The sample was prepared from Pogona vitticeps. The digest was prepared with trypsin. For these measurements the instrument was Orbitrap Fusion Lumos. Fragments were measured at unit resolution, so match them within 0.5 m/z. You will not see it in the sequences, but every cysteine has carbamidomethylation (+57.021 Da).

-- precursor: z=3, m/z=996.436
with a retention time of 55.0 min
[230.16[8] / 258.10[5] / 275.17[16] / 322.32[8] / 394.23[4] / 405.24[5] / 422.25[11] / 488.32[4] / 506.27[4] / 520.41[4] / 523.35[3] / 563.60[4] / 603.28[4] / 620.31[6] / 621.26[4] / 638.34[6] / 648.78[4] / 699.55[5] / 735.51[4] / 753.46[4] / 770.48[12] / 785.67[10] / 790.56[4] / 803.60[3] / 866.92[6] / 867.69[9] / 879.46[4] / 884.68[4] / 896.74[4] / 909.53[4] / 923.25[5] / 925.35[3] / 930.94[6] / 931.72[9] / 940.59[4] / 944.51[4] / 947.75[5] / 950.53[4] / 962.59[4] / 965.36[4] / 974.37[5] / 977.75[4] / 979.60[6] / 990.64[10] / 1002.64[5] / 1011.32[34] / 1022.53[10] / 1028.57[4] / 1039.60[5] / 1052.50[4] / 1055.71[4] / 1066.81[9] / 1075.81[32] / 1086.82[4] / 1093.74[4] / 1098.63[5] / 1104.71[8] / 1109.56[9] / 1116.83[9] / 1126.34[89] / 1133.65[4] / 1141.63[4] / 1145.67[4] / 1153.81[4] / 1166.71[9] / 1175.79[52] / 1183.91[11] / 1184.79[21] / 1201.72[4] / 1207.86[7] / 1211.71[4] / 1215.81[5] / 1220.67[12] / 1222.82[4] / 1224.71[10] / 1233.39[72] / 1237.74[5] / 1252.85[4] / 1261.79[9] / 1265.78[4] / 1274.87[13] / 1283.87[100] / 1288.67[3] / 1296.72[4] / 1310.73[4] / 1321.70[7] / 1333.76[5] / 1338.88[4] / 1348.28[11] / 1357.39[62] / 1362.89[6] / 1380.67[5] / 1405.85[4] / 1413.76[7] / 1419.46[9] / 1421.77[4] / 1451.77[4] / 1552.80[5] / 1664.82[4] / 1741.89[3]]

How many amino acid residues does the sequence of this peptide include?
Length: 25 residues.

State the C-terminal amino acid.
R = arginine.

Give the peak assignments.
258.10 = b(2)-NH3, 275.17 = b(2), 322.32 = y(2), 394.23 = a(3), 405.24 = b(3)-NH3, 422.25 = b(3), 506.27 = b(4)-NH3, 523.35 = b(4), 638.34 = b(5), 699.55 = y(12)(2+), 753.46 = y(5)-NH3, 770.48 = y(5), 785.67 = y(14)(2+), 990.64 = precursor-H2O(3+), 1011.32 = y(17)(2+), 1022.53 = y(8)-NH3, 1039.60 = y(8), 1066.81 = y(18)-H2O(2+), 1075.81 = y(18)(2+), 1126.34 = y(19)(2+), 1166.71 = y(20)-H2O(2+), 1175.79 = y(20)(2+), 1233.39 = y(21)(2+), 1274.87 = y(22)-H2O(2+), 1283.87 = y(22)(2+), 1296.72 = y(11), 1333.76 = b(23)(2+), 1348.28 = y(23)-H2O(2+), 1357.39 = y(23)(2+)

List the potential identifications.
CNFTDVTECQYTATGLSPGDRYEFR [firm]

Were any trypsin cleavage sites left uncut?
The enzyme failed to cut after R21, giving a count of 1.

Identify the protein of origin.
Titin (TTN, A0ABM5EUM0), residues 29977 to 30001.

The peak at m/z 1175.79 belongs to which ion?
Peak m/z 1175.79 -> y(20)(2+): the last 20 residues (VTECQYTATGLSPGDRYEFR), charge 2+.

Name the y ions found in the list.
y2, y5, y8, y11, y12, y14, y17, y18, y19, y20, y21, y22 and y23.